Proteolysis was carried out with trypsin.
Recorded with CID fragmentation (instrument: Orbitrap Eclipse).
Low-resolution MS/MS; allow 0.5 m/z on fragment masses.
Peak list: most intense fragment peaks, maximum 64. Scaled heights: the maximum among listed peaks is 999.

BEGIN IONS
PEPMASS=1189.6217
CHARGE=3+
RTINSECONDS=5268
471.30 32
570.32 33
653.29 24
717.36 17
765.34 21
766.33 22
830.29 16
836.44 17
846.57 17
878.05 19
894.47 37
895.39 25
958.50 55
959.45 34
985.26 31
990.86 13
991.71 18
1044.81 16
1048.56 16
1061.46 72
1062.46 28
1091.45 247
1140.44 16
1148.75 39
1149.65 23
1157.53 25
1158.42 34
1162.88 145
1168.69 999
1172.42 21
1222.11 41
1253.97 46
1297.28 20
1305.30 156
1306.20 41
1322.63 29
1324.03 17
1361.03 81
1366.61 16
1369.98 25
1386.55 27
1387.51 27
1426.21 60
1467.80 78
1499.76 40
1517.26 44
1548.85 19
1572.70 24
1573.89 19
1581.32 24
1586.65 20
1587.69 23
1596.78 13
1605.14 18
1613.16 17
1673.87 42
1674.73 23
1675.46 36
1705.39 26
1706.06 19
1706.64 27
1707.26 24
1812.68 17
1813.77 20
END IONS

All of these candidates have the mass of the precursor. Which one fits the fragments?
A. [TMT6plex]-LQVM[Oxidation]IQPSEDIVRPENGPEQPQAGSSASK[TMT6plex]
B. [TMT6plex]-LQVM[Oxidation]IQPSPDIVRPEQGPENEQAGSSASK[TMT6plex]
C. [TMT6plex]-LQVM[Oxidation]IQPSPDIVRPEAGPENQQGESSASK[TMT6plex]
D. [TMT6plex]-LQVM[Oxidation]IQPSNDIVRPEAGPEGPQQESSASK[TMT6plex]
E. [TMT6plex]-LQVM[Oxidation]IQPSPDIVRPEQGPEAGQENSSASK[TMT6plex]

Answer: A
The counts of b and y ions that match are 25 for A, 15 for B, 13 for C, 12 for D and 12 for E.

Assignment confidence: very strong
Peak annotations: y6 at 765.34; y7 +A at 836.44; y9 +PQ at 1061.46; y19++ at 1091.45; y20++ +D at 1148.75; y23++ +PSE at 1305.30; y25++ +IQ at 1426.21; b2 +[TMT6plex]-LQ at 471.30; b3 +V at 570.32; b4 +M[Oxidation] at 717.36; b6 +IQ at 958.50; b10 at 1386.55; b11 +I at 1499.76; b26++ at 1517.26; y24-NH3++ at 1361.03; b6 M+1 at 959.45; y9 M+1 at 1062.46; b10 M+1 at 1387.51